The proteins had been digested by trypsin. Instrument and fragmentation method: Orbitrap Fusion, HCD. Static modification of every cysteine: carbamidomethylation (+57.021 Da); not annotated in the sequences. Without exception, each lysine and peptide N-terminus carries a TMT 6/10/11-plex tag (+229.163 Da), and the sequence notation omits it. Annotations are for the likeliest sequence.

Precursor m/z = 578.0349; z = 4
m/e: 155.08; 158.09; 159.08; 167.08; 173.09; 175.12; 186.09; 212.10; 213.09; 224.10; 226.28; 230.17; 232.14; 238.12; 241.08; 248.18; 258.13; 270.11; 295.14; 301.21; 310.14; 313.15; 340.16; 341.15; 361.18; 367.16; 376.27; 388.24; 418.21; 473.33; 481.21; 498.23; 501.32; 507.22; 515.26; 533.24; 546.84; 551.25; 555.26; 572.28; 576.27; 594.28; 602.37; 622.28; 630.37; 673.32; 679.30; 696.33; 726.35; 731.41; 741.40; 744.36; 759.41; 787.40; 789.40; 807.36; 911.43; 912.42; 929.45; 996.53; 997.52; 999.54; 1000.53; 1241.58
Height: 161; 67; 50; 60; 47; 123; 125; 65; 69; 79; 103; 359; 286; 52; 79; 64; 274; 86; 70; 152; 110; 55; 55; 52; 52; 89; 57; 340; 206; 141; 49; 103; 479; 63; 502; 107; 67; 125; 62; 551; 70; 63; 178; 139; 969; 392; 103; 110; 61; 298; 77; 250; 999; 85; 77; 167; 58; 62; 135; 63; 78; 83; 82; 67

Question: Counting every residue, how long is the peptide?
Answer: 22 residues in total.

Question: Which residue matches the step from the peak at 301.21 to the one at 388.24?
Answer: Delta = 87.03; match: serine (S) (residue mass 87.03).

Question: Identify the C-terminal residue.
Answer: Arginine, R.

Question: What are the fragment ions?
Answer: y1 (175.12) | y2 (232.14) | y3 (361.18) | y4 (418.21) | y5 (515.26) | y5++ (258.13) | y6 (572.28) | y7 (673.32) | y8 (744.36) | y10 (929.45) | y14 (1241.58) | b1 (301.21) | b2 (388.24) | b3 (501.32) | b4 (630.37) | b5 (759.41) | y1-NH3 (158.09) | y5-NH3 (498.23) | y6-NH3 (555.26) | y8-H2O (726.35) | y10-H2O (911.43) | y10-NH3 (912.42) | b5-H2O (741.40) | a3 (473.33) | a4 (602.37) | a5 (731.41) | int. GP (155.08) | int. SA (159.08) | int. AT (173.09) | int. GQ (186.09) | int. GPG (212.10) | int. PD (213.09) | int. PDG (270.11) | int. PPD (310.14) | int. GPSA (313.15) | int. GPGE (341.15) | int. PPDG (367.16) | int. PPDGPS (551.25) | intact tag (230.17)

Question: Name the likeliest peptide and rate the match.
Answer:
#1 ASLEEPPDGPSAGQATGPGEGR	0.99

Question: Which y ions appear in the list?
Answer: y1, y2, y3, y4, y5, y6, y7, y8, y10 and y14.

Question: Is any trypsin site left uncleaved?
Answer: No, none.